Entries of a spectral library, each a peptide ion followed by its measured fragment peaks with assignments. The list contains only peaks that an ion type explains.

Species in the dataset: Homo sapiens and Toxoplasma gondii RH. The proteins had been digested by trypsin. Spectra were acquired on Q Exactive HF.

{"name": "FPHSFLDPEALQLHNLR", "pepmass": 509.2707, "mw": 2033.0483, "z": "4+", "msms": [[120.081,30,"immonium F"],[175.119,9,"y1"],[225.100,6,"HS internal"],[227.103,9,"PE internal"],[235.120,10,"PH internal"],[298.140,14,"PEA internal"],[402.247,18,"y3"],[411.225,7,"PEAL internal"],[451.210,9,"b4-H2O"],[469.218,12,"b4"],[482.787,14,"y8++"],[522.276,7,"y4-NH3"],[538.305,14,"y9-H2O++"],[539.306,75,"y4"],[588.296,11,"a5"],[598.276,15,"b5-H2O"],[616.283,21,"b5"],[652.389,91,"y5"],[697.329,28,"PHSFLD internal"],[729.372,13,"b6"],[763.423,13,"y6-NH3"],[780.449,100,"y6"],[844.395,20,"b7"],[893.532,54,"y7"],[964.573,75,"y8"],[1093.609,47,"y9"]]}
Reliability: 0.99

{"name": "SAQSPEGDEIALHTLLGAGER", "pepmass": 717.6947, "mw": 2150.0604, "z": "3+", "msms": [[399.151,8,"PEGD internal"],[489.242,16,"y5"],[528.193,8,"PEGDE internal"],[602.327,18,"y6"],[715.412,25,"y7"],[767.399,8,"y15-H2O++"],[776.413,29,"y15++"],[816.459,58,"y8"],[840.935,20,"y16++"],[880.451,15,"y17-H2O++"],[889.458,91,"y17++"],[932.970,30,"y18++"],[935.502,10,"y9-H2O"],[953.518,99,"y9"],[1066.603,54,"y10"],[1137.639,100,"y11"],[1250.729,27,"y12"],[1379.765,15,"y13"],[1551.803,17,"y15"]]}
Reliability: 0.99

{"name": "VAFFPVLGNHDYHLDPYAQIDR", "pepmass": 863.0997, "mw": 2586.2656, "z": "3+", "msms": [[120.081,13,"immonium F"],[171.113,5,"b2"],[175.119,7,"y1"],[318.182,18,"b3"],[460.222,4,"PYAQ internal"],[602.326,4,"y5"],[845.423,15,"y7-NH3"],[907.422,17,"y15++"],[963.961,46,"y16++"],[977.479,66,"y8"],[1013.486,16,"y17++"],[1053.504,26,"y18-NH3++"],[1062.026,100,"y18++"],[1090.552,52,"y9"],[1227.610,48,"y10"],[1390.687,57,"y11"],[1505.715,37,"y12"]]}
Reliability: 0.99

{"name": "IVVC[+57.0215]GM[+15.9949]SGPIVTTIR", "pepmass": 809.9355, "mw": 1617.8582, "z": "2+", "msms": [[175.120,11,"y1"],[185.165,6,"a2"],[213.160,10,"b2"],[490.302,14,"y4"],[589.365,9,"y5"],[654.323,6,"y12++"],[799.510,22,"y7"],[856.529,48,"y8"],[943.561,61,"y9"],[1083.613,71,"y11-CH4SO"],[1147.603,48,"y11"],[1243.649,100,"y12-CH4SO"],[1307.641,47,"y12"],[1342.716,40,"y13-CH4SO"]]}
Reliability: 0.99